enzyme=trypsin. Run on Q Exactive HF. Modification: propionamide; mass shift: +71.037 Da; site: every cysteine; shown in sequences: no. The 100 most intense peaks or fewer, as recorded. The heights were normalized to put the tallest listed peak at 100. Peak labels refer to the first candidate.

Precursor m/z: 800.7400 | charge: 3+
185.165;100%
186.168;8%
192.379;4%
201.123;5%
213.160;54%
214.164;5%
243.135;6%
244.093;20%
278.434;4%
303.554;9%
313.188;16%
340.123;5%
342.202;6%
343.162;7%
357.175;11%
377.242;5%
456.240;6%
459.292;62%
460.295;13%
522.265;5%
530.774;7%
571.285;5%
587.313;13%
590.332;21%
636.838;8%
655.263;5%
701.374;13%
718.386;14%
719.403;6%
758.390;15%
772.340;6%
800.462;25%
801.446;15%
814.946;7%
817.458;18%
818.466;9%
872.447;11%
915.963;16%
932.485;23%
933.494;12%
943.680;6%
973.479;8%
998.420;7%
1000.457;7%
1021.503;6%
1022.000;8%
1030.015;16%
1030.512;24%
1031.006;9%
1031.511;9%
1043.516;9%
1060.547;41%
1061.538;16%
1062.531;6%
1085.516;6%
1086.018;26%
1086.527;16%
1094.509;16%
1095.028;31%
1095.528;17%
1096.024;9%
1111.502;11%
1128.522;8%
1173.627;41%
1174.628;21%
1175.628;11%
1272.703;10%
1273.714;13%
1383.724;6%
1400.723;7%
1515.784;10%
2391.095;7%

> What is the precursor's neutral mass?
With 1.00728 as the proton mass, (m/z − 1.00728) × 3 = 2399.198 Da.

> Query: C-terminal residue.
That is lysine (K).

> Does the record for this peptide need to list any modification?
No, none.

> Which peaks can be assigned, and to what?
ion	m/z
a2	185.165
a2 13C	186.168
b2	213.160
b2 13C	214.164
int(LE)	243.135
int(EN)	244.093
int(PSK)	313.188
b3	342.202
int(DQV)	343.162
int(LEN)	357.175
b4	456.240
y4	459.292
y4 13C	460.295
y9-NH3(2+)	522.265
y9(2+)	530.774
y10(2+)	587.313
y5	590.332
y6-NH3	701.374
y6	718.386
y13(2+)	758.390
b7	772.340
y14(2+)	814.946
y7	817.458
y7 13C	818.466
y15(2+)	872.447
y16(2+)	915.963
y8	932.485
y8 13C	933.494
b9	1000.457
y18-NH3(2+)	1021.503
y18-NH3(2+) 13C	1022.000
y18(2+)	1030.015
y18(2+) 13C	1030.512
y18(2+) 13C2	1031.006
y18(2+) 13C3	1031.511
y9-NH3	1043.516
y9	1060.547
y19-H2O(2+)	1085.516
y19-NH3(2+)	1086.018
y19-NH3(2+) 13C	1086.527
b10-NH3	1111.502
b10	1128.522
y10	1173.627
y10 13C	1174.628
y10 13C2	1175.628
y11	1272.703
y11 13C	1273.714
y12-NH3	1383.724
y13	1515.784

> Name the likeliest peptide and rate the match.
VLENNSDLDQVLQDVQMPSKK, probability 0.99

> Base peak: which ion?
Ion: a2. m/z: 185.165. Corresponds to the first 2 residues (VL), charge 1+, minus CO.